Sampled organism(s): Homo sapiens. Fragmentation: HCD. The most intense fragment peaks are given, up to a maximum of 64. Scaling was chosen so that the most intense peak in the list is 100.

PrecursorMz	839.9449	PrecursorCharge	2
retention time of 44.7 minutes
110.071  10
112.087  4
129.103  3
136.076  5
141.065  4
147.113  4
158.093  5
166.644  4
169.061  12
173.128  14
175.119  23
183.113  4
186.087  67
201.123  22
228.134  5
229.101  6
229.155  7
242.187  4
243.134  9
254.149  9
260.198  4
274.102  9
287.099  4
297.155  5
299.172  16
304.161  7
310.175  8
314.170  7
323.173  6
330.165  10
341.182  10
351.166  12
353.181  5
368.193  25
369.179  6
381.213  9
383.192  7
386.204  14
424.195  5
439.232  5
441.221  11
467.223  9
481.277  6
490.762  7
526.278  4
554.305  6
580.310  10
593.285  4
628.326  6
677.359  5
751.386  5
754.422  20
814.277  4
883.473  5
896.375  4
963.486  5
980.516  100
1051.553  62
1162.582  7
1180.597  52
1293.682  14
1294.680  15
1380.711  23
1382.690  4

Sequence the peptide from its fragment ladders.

The neutral mass of the precursor (m/z 839.9449, 2+) is 1677.875 Da.

Starting from water plus a proton (19.018), the y series reads from the C-terminus:
y1 175.119: +156.101 = R
y2 304.161: +129.042 = E
y3 441.221: +137.060 = H
y4 554.305: +113.084 = L/I
y6 754.422: +200.117 = maybe L/I + S, or T + V; order not shown
y8 980.516: +226.094 = maybe E + P; order not shown
y9 1051.553: +71.037 = A
y10 1180.597: +129.044 = E
y11 1293.682: +113.085 = L/I
y12 1380.711: +87.029 = S
From the end of the y ladder to the whole peptide (MH+): 298.17 = residues not identified by this step

b ions read from the N-terminal end; the starting point is a proton (1.007):
b2 186.087: +185.080 = maybe A + N, or G + Q; order not shown
b3 299.172: +113.085 = L/I
b4 386.204: +87.032 = S
b6 628.326: +242.122 = maybe E + L/I, or K + N; order not shown

The steps fix {185.080}LSLEA{226.094}{200.117}LHER, where a mass stands for residues that they leave open. Read L as L or I.

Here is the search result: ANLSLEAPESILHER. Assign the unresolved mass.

185.080 = AN (calculated 185.080)
226.094 = PE (calculated 226.095)
200.117 = SI (calculated 200.116)
Peptide mass: 1677.869 Da (calculated).

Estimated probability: 99%
Labelled peaks: 175.119: y1; 304.161: y2; 441.221: y3; 554.305: y4; 754.422: y6; 980.516: y8; 490.762: y8++; 1051.553: y9; 526.278: y9++; 1180.597: y10; 1293.682: y11; 1380.711: y12; 186.087: b2; 299.172: b3; 386.204: b4; 628.326: b6; 424.195: y3-NH3; 963.486: y8-NH3; 1162.582: y10-H2O; 169.061: b2-NH3; 368.193: b4-H2O; 369.179: b4-NH3; 481.277: b5-H2O; 158.093: a2; 173.128: LS-CO internal; 183.113: LS-H2O internal; 201.123: LS internal; 228.134: NL internal; 243.134: LE internal; 314.170: LEA internal; 330.165: SLE internal; 677.359: PESILH internal; 110.071: imm. H; 112.087: imm. R-NH3; 1294.680: y11 M+1